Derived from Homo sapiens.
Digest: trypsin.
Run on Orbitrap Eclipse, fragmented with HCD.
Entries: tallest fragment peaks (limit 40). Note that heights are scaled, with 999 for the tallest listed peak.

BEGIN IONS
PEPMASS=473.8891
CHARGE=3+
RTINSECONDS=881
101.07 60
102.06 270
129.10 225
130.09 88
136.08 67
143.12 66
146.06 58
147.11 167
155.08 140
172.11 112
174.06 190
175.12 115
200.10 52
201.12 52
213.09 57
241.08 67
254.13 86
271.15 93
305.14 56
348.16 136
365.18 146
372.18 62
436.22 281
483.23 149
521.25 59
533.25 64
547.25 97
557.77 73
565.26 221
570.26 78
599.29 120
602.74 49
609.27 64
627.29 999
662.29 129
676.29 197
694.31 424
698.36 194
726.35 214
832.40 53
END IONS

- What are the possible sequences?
  NRPDSGVEEAW[+31.9898]K, 0.90

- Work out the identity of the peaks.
  - immonium E, 102.06
- y1-18, 129.10
- y1-17, 130.09
- y1, 147.11
- internal-PD, 213.09
- b2-17, 254.13
- b2, 271.15
- b6-18^2, 305.14
- y2-17, 348.16
- y2, 365.18
- y3, 436.22
- b4, 483.23
- y4-18, 547.25
- y4, 565.26
- b5, 570.26
- a6, 599.29
- b6-18, 609.27
- b6, 627.29
- y5-18, 676.29
- y5, 694.31
- a7, 698.36
- b7, 726.35

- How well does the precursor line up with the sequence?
  The theoretical value, m/z 473.8882, yields a relative error of +2.0 ppm.